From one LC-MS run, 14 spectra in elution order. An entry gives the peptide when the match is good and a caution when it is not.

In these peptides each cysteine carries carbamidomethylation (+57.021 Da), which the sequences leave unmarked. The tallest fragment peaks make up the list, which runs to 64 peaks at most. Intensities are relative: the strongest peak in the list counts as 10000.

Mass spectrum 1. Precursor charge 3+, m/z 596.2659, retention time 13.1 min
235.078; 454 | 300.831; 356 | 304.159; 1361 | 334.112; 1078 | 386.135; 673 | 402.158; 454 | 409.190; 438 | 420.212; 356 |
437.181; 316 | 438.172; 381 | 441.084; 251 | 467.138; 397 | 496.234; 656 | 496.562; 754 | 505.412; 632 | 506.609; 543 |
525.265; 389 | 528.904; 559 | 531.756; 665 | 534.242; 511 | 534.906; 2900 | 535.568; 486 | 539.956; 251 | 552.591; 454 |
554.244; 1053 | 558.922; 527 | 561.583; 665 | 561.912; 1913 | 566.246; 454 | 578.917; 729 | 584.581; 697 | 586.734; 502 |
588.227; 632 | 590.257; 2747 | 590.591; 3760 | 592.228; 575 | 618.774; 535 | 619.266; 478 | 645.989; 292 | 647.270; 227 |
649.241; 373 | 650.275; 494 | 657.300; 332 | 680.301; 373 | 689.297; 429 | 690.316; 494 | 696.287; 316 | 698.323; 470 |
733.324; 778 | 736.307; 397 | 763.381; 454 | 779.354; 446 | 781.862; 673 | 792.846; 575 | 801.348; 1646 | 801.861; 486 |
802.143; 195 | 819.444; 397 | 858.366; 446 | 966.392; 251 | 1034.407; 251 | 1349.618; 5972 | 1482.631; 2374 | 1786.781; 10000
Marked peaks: 304.159 y2, 402.158 y3-17, 438.172 b4, 554.244 y9^2, 590.257 precursor-18^3, 590.591 precursor-17^3, 618.774 y10^2, 680.301 b6, 733.324 b13-18^2, 779.354 b7, 792.846 y13-17^2, 801.348 y13^2, 1349.618 y11, 1786.781 precursor
What it could be:
- NAN[Deamidated]HIEVDCSARDER (tentative, 60%)

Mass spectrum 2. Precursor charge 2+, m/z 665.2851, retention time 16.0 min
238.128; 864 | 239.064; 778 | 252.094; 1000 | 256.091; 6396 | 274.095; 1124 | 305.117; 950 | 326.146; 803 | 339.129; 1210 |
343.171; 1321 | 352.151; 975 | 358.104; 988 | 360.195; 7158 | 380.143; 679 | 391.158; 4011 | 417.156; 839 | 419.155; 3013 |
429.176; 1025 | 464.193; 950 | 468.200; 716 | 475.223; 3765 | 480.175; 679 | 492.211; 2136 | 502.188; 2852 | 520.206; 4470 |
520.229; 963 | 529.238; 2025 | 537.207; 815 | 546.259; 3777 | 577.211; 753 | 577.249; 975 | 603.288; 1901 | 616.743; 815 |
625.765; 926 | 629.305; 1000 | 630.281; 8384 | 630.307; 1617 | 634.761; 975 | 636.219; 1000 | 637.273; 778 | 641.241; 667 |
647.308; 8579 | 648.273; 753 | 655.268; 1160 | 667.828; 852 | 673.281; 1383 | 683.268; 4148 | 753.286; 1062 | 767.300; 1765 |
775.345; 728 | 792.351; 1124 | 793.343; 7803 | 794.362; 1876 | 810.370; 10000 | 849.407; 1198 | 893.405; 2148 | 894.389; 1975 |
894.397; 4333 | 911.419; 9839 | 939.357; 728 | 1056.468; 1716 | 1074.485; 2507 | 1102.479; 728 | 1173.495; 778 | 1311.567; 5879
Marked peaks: 256.091 b3, 343.171 y3-17, 360.195 y3, 380.143 internal DYT, 391.158 a4, 419.155 b4, 475.223 y4, 502.188 b5-18, 520.206 b5, 529.238 y5-17, 546.259 y5, 629.305 y6-18, 630.281 y6-17, 647.308 y6, 655.268 a6, 683.268 b6, 792.351 y7-18, 793.343 y7-17, 810.370 y7, 893.405 y8-18, 894.397 y8-17, 911.419 y8, 1056.468 y9-18, 1074.485 y9
What it could be:
- GT[Dehydrated]DYTYTADGQR (leaning, 65%)
- GTD[Dehydrated]YTYTADGQR (doubtful, 20%)
Localization is not certain.

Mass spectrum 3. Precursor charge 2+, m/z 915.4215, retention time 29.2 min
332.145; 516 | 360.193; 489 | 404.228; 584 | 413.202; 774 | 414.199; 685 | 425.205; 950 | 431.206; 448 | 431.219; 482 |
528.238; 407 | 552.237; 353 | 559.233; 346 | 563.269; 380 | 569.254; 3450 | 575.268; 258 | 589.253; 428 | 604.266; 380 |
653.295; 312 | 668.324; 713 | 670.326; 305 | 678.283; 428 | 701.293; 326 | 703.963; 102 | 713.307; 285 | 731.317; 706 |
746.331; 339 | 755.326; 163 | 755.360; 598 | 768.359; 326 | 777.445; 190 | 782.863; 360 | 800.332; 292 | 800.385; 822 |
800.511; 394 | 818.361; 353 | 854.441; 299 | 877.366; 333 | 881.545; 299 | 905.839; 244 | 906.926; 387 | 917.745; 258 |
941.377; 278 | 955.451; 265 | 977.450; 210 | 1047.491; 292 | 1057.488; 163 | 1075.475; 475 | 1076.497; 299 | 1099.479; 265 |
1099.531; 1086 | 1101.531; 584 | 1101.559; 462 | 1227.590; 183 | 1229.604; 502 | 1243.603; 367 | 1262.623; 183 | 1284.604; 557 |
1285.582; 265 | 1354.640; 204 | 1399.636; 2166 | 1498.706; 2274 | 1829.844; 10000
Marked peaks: 332.145 b3, 413.202 b4-18, 425.205 y3, 431.219 b4, 528.238 b5-18, 552.237 y5-17, 569.254 y5, 668.324 y6, 713.307 b7-18, 731.317 b7, 755.360 y7, 800.332 b8-18, 800.385 y16^2, 818.361 b8, 854.441 y8, 906.926 precursor-17^2, 1047.491 a11, 1057.488 b11-18, 1075.475 b11, 1099.531 y11, 1227.590 y12, 1243.603 b13-18, 1284.604 y13, 1399.636 y14, 1498.706 y15, 1829.844 precursor
What it could be:
- TETVN[Deamidated]GQSGTVSVGSDYK (confident, 98%)
Modified residues: deamidation on N5
Explained intensity: 71%
Cleavages seen: 12 of 17

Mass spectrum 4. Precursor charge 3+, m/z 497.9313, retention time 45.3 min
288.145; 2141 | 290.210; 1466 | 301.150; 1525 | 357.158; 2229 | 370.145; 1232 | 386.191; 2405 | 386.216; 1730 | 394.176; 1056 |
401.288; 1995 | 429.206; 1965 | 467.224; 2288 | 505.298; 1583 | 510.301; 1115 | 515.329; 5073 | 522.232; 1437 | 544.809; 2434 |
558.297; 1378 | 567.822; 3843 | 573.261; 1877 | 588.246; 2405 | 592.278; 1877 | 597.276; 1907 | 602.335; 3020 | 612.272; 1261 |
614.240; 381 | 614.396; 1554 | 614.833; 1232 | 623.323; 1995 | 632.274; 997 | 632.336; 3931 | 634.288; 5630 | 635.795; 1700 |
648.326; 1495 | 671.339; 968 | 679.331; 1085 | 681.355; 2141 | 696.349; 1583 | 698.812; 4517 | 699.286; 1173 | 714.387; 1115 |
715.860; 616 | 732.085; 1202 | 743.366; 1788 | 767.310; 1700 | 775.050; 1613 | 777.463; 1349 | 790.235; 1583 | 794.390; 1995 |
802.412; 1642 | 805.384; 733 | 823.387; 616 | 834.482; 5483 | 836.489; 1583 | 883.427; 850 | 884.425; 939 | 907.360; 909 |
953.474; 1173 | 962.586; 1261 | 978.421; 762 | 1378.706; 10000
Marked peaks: 301.150 internal N[Deamidated]GK, 401.288 y3, 510.301 y9^2, 515.329 y4, 567.822 y10^2, 614.396 y5, 623.323 y11-18^2, 632.336 y11^2, 777.463 y6, 834.482 y7, 962.586 y8, 1378.706 y12
What it could be:
- IDEN[Deamidated]GKGYVNIIR (confident, 99%)
Modified residues: deamidation on N4
Explained intensity: 33%
Cleavages seen: 10 of 12

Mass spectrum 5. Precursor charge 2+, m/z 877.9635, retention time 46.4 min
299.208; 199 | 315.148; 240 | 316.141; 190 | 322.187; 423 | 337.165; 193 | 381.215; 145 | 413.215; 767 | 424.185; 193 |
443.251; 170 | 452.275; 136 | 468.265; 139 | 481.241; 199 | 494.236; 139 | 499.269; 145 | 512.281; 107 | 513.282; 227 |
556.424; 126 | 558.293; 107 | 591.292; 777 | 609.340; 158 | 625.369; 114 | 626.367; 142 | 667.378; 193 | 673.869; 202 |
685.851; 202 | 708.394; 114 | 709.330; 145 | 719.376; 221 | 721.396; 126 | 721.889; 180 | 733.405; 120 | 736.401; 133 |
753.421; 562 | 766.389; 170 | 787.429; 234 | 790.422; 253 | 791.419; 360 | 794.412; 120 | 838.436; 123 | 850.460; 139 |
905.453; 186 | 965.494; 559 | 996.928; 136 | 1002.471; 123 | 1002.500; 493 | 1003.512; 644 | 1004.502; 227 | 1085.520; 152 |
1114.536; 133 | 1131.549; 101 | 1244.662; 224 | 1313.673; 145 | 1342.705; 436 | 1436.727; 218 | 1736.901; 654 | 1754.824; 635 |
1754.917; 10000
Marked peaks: 322.187 y2, 413.215 b5, 494.236 y4, 512.281 b6, 591.292 y5, 625.369 b7, 719.376 y6, 721.396 y13^2, 736.401 b8-17, 753.421 b8, 790.422 y7, 905.453 y8, 965.494 b10, 1002.500 y9, 1244.662 b13-17, 1342.705 y12, 1754.917 precursor
What it could be:
- NAAGVVIQPN[Deamidated]AKPGDFR (confident, 99%)
Modified residues: deamidation on N10
Explained intensity: 65%
Cleavages seen: 11 of 16

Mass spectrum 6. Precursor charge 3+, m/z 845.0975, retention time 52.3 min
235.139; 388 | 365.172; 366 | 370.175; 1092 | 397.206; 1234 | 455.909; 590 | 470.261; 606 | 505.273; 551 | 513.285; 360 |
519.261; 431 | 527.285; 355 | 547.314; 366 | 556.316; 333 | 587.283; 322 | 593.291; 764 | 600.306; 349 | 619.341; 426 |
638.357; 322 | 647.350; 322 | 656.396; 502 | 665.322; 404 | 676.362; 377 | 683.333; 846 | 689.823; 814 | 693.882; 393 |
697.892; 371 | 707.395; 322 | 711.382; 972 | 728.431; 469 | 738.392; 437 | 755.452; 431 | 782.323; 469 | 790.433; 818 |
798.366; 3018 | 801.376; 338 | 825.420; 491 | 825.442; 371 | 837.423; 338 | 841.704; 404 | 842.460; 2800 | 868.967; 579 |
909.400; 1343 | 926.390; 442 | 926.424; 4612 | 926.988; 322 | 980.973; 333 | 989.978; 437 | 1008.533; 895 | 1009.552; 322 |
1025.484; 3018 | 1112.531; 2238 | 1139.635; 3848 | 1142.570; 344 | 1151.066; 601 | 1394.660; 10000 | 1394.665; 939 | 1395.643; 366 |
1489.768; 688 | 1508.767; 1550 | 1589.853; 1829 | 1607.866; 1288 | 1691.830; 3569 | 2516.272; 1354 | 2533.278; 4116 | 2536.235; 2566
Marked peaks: 370.175 internal PNAS, 397.206 y3, 470.261 b9^2, 505.273 b10-17^2, 656.396 b6, 665.322 y6-18, 683.333 y6, 711.382 b14^2, 798.366 y7, 825.442 b8-17, 837.423 y16-18^2, 842.460 b8, 909.400 y8-17, 926.424 y8, 980.973 y19-18^2, 989.978 y19^2, 1008.533 b10-18, 1025.484 y9, 1112.531 y10, 1139.635 b11, 1394.660 y13, 1508.767 b15, 1589.853 b16-18, 1607.866 b16, 1691.830 y16, 2533.278 precursor
What it could be:
- VKDIVTADPSLPNASVQN[Deamidated]GTQYSK (fairly confident, 90%)
Modified residues: deamidation on N18
Explained intensity: 72%
Cleavages seen: 11 of 23

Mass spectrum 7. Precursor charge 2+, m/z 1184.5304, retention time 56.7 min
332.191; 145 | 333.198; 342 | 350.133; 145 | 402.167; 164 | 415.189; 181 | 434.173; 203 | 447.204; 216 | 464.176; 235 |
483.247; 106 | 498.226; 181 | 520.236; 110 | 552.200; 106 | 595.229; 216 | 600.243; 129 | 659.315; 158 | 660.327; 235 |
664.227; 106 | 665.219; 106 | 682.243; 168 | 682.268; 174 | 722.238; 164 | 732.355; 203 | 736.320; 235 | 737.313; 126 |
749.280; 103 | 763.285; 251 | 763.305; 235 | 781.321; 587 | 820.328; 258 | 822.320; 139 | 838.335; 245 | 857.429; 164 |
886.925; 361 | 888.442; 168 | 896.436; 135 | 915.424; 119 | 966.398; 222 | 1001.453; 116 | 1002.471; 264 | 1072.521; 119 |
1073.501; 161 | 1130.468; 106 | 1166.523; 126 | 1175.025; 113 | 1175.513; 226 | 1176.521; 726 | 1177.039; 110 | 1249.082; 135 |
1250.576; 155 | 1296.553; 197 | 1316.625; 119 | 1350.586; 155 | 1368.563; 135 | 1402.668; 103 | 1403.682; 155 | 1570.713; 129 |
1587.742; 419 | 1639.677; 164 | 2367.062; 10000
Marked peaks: 332.191 y3, 350.133 b3, 464.176 b4, 595.229 b5, 664.227 b6-18, 665.219 b6-17, 682.243 b6, 763.305 b7-18, 781.321 b7, 820.328 b8-18, 838.335 b8, 915.424 y8, 966.398 b9, 1001.453 y19-17^2, 1002.471 y9, 1073.501 y10, 1175.513 precursor-18^2, 1402.668 y13, 1403.682 y13+i, 1570.713 y15-17, 1587.742 y15, 1639.677 b16
What it could be:
- ADYNMSVGQSELASGQ[Deamidated]AYYNAK (tentative, 55%)
- ADYNMSVGQSELASGQAYYN[Deamidated]AK (doubtful, 30%)
Localization is not certain.

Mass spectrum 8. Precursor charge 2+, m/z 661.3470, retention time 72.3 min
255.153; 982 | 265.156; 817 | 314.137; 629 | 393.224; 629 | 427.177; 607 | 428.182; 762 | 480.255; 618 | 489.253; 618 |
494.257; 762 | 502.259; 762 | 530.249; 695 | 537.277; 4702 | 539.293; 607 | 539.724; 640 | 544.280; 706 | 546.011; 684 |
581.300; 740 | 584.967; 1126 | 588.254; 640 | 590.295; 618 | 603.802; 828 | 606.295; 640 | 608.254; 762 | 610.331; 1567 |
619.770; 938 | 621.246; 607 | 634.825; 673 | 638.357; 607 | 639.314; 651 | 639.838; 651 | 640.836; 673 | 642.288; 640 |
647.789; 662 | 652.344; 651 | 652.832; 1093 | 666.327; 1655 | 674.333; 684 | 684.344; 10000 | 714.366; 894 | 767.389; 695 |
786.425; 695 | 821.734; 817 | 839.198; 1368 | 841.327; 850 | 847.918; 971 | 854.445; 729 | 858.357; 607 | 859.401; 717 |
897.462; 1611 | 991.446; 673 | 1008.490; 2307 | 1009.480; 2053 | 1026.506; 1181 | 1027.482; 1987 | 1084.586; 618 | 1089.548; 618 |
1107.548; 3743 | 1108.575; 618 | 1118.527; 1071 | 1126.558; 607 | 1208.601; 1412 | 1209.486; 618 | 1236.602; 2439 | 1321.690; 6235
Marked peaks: 480.255 y4, 537.277 y5, 638.357 b6, 652.344 precursor-18^2, 652.832 precursor-17^2, 666.327 y6-18, 684.344 y6, 897.462 y8, 1008.490 y9, 1089.548 y10-18, 1107.548 y10, 1208.601 y11, 1321.690 precursor
What it could be:
- ITVE[Dehydrated]NVFGGTFR (tentative, 45%)
- IT[Dehydrated]VENVFGGTFR (tentative, 40%)
Localization is not certain.

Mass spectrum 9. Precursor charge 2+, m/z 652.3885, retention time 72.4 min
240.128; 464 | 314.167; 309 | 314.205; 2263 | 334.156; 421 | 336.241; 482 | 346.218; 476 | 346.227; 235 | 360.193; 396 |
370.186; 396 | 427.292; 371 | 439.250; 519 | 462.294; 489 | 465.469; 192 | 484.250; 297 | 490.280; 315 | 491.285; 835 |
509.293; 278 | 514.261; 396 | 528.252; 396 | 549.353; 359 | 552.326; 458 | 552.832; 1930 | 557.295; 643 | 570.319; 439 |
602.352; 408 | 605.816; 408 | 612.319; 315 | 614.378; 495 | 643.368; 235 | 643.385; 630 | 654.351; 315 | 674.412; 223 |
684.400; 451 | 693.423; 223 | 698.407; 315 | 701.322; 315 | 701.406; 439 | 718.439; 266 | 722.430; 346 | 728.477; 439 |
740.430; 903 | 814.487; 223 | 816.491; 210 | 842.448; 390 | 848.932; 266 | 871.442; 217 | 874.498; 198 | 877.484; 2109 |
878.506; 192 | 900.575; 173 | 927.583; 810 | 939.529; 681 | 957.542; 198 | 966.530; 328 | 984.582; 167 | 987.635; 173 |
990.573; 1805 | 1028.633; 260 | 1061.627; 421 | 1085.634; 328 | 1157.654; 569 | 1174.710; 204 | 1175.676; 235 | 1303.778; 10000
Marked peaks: 314.205 b3, 427.292 b4, 439.250 y7^2, 490.280 y4, 552.326 y9^2, 643.385 precursor-18^2, 701.406 b6, 722.430 y6-18, 740.430 y6, 814.487 b7, 877.484 y7, 927.583 b8, 990.573 y8, 1028.633 b9, 1085.634 y9-18, 1157.654 b10
What it could be:
- SLLLHHLLTEK (confident, 99%)
Modified residues: none
Explained intensity: 31%
Cleavages seen: 9 of 10
Peptide ends: one end was not made by the enzyme

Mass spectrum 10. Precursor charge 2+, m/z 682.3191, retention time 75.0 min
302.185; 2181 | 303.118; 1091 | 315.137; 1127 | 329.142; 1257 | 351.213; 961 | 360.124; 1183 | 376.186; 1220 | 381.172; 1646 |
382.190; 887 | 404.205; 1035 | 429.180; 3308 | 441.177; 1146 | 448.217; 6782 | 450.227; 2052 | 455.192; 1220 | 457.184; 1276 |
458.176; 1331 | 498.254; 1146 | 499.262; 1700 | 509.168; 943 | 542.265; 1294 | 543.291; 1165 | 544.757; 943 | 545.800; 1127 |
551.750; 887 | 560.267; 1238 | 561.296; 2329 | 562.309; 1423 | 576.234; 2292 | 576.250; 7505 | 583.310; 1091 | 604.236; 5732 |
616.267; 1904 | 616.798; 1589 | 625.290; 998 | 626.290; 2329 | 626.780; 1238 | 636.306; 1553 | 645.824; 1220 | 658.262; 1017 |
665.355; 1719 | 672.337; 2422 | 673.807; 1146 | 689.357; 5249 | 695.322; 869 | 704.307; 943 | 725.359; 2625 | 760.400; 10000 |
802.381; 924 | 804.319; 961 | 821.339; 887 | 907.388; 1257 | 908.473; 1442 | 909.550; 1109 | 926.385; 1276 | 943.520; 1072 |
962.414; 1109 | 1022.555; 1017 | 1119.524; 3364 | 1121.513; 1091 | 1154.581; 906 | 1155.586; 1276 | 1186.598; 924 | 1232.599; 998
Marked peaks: 448.217 y3, 499.262 internal AQLW, 543.291 y4-18, 551.750 y9-17^2, 560.267 y9^2, 561.296 y4, 604.236 b5, 658.262 b6-17, 672.337 y5-17, 673.807 precursor-17^2, 689.357 y5, 760.400 y6, 1119.524 y9
What it could be:
- LMDN[Ammonia-loss]FAQLWDK (tentative, 40%)

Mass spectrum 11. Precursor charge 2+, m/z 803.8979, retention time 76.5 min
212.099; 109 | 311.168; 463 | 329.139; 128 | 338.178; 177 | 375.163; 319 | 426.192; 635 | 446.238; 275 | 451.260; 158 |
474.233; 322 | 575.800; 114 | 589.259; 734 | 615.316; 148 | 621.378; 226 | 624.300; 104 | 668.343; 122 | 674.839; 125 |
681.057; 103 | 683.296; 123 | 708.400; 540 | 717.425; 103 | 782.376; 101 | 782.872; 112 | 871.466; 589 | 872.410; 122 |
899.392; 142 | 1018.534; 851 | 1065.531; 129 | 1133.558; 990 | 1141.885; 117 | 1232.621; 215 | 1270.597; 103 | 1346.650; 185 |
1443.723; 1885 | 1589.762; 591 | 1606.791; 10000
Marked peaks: 311.168 internal PNV, 338.178 y2, 375.163 b3, 446.238 a4, 451.260 y3, 474.233 b4, 589.259 b5, 621.378 y5, 708.400 y6, 871.466 y7, 899.392 b7, 1018.534 y8, 1133.558 y9, 1232.621 y10, 1346.650 y11, 1443.723 y12, 1606.791 precursor
What it could be:
- YPNVDFYSGIIYR (confident, 99%)
Modified residues: none
Explained intensity: 85%
Cleavages seen: 10 of 12
Peptide ends: one end was not made by the enzyme

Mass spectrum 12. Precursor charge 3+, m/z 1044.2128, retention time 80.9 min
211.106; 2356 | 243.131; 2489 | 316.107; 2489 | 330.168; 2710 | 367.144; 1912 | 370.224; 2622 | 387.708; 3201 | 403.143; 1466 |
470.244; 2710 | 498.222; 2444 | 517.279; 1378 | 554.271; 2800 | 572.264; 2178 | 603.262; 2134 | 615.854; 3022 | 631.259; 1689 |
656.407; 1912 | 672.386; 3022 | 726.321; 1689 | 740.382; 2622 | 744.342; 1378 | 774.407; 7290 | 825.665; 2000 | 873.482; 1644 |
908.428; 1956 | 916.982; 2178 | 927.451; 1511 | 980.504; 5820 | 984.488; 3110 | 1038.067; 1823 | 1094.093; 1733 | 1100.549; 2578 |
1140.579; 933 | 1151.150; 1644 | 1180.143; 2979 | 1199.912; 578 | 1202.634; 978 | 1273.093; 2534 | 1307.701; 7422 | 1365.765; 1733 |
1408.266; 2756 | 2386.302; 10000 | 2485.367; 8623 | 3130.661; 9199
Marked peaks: 330.168 internal ESI, 387.708 y8^2, 403.143 b4, 498.222 b5-18, 517.279 y5, 726.321 b7-18, 744.342 b7, 774.407 y8, 873.482 y9, 980.504 y19^2, 1307.701 y25^2, 2386.302 y23, 2485.367 y24
What it could be:
- EGESIEVSLLLEGESQSLKEVVVTGSSAPR as its M+1 isotope (fairly confident, 90%)
Modified residues: none
Explained intensity: 43%
Cleavages seen: 8 of 29

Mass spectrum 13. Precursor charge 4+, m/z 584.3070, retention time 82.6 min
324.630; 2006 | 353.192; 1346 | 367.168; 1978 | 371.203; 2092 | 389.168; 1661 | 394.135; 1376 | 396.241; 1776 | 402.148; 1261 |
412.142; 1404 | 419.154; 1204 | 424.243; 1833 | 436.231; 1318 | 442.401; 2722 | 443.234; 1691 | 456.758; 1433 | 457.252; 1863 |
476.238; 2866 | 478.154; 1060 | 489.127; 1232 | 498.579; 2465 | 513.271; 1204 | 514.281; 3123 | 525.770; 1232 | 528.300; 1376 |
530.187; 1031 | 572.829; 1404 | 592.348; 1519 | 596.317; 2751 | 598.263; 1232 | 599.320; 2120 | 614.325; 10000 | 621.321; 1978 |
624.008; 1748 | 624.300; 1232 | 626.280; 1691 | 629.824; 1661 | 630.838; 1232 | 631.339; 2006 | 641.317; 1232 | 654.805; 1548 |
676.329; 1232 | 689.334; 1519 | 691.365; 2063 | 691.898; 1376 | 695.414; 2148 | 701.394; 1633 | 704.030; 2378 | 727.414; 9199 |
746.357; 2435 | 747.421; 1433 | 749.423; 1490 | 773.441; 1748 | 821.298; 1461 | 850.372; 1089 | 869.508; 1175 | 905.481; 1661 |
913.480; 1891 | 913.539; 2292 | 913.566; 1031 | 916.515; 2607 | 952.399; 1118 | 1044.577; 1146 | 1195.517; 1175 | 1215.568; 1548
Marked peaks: 353.192 y3-18, 367.168 internal AASH, 371.203 y3, 457.252 y9^2, 513.271 y5, 596.317 y6-18, 598.263 b10^2, 614.325 y6, 624.008 y17^3, 654.805 b11^2, 691.898 y13^2, 727.414 y7, 746.357 b13-17^2, 773.441 y14^2, 952.399 b8, 1195.517 b10
What it could be:
- YDDAQT[Dehydrated]IYKDLLSVLTAASHK (doubtful, 20%)
- YD[Dehydrated]DAQTIYKDLLSVLTAASHK (doubtful, 10%)
- YDD[Dehydrated]AQTIYKDLLSVLTAASHK (doubtful, 10%)
Localization is not certain.

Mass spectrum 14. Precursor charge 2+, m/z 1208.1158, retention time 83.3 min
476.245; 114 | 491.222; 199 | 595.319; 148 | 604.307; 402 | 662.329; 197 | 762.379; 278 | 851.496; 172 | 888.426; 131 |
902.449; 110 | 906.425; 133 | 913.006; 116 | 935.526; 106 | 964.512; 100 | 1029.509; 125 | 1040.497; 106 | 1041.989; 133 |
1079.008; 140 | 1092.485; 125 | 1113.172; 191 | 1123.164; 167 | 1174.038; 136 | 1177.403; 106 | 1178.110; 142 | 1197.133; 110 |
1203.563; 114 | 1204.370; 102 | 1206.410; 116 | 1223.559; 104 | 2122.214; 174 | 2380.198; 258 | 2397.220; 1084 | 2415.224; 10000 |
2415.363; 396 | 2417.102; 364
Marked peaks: 491.222 b4, 604.307 b5, 762.379 b7, 851.496 y7, 888.426 b9-18, 906.425 b9, 2415.224 precursor
What it could be:
- QSFQLGTGSWDFPLVTEYVIK (fairly confident, 90%)
Modified residues: none
Explained intensity: 69%
Cleavages seen: 5 of 20
Peptide ends: one end was not made by the enzyme

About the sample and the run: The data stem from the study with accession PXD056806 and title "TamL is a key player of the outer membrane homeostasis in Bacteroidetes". Taxonomy: Flavobacterium johnsoniae. Conditions of this sample: medium: CYE medium. The proteins underwent trypsin digestion. Note that the instrument was timsTOF Pro.